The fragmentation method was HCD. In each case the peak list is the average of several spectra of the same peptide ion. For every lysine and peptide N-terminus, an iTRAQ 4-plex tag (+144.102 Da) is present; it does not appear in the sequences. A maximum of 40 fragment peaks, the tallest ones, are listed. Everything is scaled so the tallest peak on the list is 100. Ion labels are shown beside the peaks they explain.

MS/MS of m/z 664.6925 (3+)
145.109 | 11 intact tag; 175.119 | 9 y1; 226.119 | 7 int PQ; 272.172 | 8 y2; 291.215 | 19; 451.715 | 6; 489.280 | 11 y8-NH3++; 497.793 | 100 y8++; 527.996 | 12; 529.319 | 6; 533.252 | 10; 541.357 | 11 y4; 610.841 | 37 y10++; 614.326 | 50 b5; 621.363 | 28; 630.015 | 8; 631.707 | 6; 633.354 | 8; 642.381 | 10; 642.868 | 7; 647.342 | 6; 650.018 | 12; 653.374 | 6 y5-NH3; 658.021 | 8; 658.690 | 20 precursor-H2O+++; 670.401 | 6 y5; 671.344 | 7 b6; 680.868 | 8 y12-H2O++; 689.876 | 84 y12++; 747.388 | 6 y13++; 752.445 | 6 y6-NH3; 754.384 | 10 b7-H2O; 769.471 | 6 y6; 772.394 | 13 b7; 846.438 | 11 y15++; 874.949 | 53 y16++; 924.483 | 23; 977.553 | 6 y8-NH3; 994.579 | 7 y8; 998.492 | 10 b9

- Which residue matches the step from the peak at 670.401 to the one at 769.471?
  The gap amounts to 99.070; the matching residue is valine (V) at residue mass 99.068.

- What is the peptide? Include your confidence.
  VGPTDGTPEPQVELRPR, probability 99%

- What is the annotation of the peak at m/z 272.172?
  mz=272.172; ion=y2; description=the last 2 residues (PR), charge 1+